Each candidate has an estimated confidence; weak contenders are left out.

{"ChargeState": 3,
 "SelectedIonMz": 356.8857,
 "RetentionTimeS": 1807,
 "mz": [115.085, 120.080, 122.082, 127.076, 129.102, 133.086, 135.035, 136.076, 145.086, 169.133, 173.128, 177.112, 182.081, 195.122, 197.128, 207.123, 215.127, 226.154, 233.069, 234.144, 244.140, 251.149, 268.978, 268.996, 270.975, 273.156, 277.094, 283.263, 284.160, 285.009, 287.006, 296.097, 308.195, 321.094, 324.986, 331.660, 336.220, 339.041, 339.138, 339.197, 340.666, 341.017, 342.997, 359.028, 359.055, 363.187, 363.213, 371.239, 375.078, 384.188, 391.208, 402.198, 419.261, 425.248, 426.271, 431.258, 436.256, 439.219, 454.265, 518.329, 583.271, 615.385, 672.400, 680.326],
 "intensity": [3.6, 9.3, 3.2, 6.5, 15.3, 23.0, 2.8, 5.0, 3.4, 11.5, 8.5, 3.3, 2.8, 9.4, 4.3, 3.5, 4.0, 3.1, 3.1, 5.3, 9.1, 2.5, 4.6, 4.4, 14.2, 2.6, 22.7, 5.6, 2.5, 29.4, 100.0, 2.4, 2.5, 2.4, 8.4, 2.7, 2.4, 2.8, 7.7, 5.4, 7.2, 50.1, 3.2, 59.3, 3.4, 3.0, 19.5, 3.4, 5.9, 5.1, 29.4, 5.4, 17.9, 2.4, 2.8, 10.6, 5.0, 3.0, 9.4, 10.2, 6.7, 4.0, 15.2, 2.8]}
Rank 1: PVSIGPVGKSK
Chance of being right: 90%
Not ruled out: -
Molecular formula: C48H85N13O14 | Calculated mass: 1067.6339 Da | Mass error: +1.3 ppm | Intensity explained: 16% | Bond coverage: 7 of 10 | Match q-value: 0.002 | Source protein: Breast carcinoma-amplified sequence 1 (BCAS1, O75363) | Neutral mass: 1067.635 Da
Annotated peaks:
129.102  y1-H2O
169.133  a2
197.128  b2
234.144  y2
284.160  b3
308.195  y6^2
419.261  y4
426.271  a5
436.256  b5-H2O
454.265  b5
518.329  y5
615.385  y6
672.400  y7

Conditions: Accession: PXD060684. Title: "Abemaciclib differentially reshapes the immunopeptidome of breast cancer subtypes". The biological source of the sample is Homo sapiens. The sample: strain: CAMA-1; material: cell line; health: breast adenocarcinoma (HR+); treatment: abemaciclib. Enzyme: none (no digestion step). Recorded on LTQ FT.